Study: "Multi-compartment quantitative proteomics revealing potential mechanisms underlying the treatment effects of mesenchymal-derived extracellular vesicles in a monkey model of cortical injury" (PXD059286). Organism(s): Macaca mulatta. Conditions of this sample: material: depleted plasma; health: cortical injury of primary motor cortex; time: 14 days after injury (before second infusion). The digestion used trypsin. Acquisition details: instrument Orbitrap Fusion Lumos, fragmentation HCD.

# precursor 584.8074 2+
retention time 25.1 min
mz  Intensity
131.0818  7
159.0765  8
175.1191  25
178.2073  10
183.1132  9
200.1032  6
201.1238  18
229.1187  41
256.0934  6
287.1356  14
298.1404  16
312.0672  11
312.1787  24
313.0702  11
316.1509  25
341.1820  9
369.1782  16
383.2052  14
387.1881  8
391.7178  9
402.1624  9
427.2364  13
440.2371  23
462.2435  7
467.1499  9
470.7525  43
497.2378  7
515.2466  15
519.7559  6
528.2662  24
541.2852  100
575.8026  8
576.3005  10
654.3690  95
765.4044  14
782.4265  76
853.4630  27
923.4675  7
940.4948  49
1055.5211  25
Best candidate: LDSAQITQHR
Confidence: near certain
Modified residues: none
Monoisotopic mass: 1167.5996 Da
Precursor mass error: +0.5 ppm
Intensity explained: 92%
Bonds covered: 9 of 9
Observed mass: 1167.600 Da
Annotation:
* 131.0818 = internal SA-CO
* 159.0765 = internal SA
* 175.1191 = y1
* 200.1032 = internal AQ
* 201.1238 = a2
* 229.1187 = b2
* 287.1356 = internal SAQ
* 298.1404 = b3-H2O
* 312.1787 = y2
* 316.1509 = b3
* 369.1782 = b4-H2O
* 383.2052 = y6-NH3++
* 387.1881 = b4
* 391.7178 = y6++
* 402.1624 = internal DSAQ
* 427.2364 = y7++
* 440.2371 = y3
* 462.2435 = y8-NH3++
* 470.7525 = y8++
* 497.2378 = b5-H2O
* 515.2466 = b5
* 519.7559 = y9-NH3++
* 528.2662 = y9++
* 541.2852 = y4
* 575.8026 = p-H2O++
* 576.3005 = p-NH3++
* 654.3690 = y5
* 765.4044 = y6-NH3
* 782.4265 = y6
* 853.4630 = y7
* 923.4675 = y8-NH3
* 940.4948 = y8
* 1055.5211 = y9